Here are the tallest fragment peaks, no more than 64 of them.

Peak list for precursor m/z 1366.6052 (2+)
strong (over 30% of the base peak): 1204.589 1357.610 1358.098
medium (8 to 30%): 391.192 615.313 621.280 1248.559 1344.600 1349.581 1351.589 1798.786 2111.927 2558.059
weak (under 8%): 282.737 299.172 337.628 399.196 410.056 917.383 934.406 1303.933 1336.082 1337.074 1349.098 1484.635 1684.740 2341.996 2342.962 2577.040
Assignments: 1358.098 -> p-NH3 2+, 1357.610 -> p-H2O 2+, 621.280 -> y5, 2558.059 -> b24, 391.192 -> y3, 1798.786 -> b17, 2111.927 -> b20, 1248.559 -> y11, 1484.635 -> b14, 917.383 -> y8-NH3, 934.406 -> y8, 1684.740 -> b16, 2341.996 -> b22
Peptide call: RGPNYTSGYGTNSELSNPSETESER [0.90]
Chemical formula: C111H170N34O47; Theoretical neutral mass: 2731.1958 Da; Matched intensity: 64%; Bonds covered: 6 of 24; From protein: RNA-binding protein FXR1 (Fxr1, Q61584); Taxon: Mus musculus; Precursor neutral mass: 2731.196 Da; Order not fixed by the main ion series: R1-E14, L15-S16, P18-E20, T21-E22, S23-E24

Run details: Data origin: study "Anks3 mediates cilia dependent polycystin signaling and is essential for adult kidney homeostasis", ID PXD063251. The sample material stems from Mus musculus. Sample details: strain: Pkd1 flox/flox; Pax8rtTA; TetOCre; material: primary kidney cell culture; extract: anti-Anks3 immunoprecipitate, 75 kDa gel band. Digestion protease: trypsin. Acquired on Q Exactive Plus.